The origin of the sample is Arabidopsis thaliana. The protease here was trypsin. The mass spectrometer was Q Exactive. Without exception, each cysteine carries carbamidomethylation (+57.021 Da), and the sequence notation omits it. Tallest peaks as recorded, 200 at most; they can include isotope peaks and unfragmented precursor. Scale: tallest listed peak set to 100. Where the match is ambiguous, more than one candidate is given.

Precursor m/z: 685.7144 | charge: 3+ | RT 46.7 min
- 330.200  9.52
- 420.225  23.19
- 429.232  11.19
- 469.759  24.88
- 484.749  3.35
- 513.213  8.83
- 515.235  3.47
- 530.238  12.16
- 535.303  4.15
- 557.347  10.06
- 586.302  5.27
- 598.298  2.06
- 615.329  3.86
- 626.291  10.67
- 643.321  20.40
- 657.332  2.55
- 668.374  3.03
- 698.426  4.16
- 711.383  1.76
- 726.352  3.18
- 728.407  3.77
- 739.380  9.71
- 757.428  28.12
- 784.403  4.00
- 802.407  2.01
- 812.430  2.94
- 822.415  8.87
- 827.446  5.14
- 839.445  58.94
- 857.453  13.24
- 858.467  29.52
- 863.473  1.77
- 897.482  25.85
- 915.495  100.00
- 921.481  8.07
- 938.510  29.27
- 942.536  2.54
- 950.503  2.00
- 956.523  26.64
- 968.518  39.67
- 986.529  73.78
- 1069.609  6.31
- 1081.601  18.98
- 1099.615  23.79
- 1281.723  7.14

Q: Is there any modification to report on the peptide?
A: No, none to report.

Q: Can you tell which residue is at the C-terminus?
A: Residue: leucine or isoleucine (L/I).

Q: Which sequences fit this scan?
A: PFGNNLLTVIAGTAERAPTL (confidence 0.99)

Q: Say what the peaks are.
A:
- y3+, 330.200
- y5+, 557.347
- y7+, 757.428
- y8+, 858.467
- y9+, 915.495
- y10+, 986.529
- y11+, 1099.615
- b5+, 530.238
- b6+, 643.321
- b8+, 857.453
- b9+, 956.523
- b10+, 1069.609
- b17++, 863.473
- y6-H2O+, 668.374
- y9-H2O+, 897.482
- y10-H2O+, 968.518
- y11-H2O+, 1081.601
- y13-H2O+, 1281.723
- b5-NH3+, 513.213
- b6-NH3+, 626.291
- b7-NH3+, 739.380
- b8-H2O+, 839.445
- b9-H2O+, 938.510
- a6+, 615.329

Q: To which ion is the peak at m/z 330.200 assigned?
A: The annotation at m/z 330.200 is y3+, which stands for the last 3 residues (PTL), charge 1+.